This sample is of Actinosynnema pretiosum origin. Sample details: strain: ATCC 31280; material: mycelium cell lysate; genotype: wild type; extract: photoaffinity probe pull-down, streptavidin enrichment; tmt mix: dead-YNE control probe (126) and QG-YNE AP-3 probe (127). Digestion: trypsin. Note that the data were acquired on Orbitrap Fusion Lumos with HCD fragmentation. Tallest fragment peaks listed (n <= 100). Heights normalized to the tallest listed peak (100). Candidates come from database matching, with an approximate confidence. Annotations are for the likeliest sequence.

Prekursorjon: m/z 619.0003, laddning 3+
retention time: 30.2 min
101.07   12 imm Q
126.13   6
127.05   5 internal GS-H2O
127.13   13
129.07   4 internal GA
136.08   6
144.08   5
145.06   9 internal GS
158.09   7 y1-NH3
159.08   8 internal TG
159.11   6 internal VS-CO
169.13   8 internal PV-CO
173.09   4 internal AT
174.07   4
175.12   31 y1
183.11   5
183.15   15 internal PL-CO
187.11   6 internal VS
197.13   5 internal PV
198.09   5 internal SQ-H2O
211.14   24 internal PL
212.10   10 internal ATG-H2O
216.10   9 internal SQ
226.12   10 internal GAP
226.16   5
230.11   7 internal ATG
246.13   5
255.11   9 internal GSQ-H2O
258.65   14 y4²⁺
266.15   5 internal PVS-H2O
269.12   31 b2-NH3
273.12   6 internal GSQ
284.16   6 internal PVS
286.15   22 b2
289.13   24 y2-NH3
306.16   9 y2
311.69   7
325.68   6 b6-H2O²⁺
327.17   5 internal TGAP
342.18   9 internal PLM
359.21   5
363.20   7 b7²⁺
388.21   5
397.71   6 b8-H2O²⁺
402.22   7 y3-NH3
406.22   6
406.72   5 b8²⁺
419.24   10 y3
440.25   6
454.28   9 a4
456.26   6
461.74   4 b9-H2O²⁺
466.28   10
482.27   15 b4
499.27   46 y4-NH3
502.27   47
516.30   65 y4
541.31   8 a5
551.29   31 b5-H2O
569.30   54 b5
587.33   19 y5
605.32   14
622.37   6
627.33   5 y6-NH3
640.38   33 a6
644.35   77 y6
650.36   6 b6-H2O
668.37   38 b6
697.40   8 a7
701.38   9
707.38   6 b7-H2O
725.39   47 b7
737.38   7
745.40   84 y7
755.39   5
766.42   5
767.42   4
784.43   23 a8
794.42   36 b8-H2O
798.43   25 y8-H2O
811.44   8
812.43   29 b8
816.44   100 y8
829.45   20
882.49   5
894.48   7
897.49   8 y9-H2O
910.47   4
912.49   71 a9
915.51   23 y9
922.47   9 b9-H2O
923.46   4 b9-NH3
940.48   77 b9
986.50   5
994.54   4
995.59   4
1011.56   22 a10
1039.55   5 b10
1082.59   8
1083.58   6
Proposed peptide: ERPVSVGSQVATGAPLMR
Confidence: confident, 99%
Mods: none
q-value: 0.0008
Organism: Actinosynnema pretiosum
Residues whose order the peaks leave open: E1-R2, P3-V4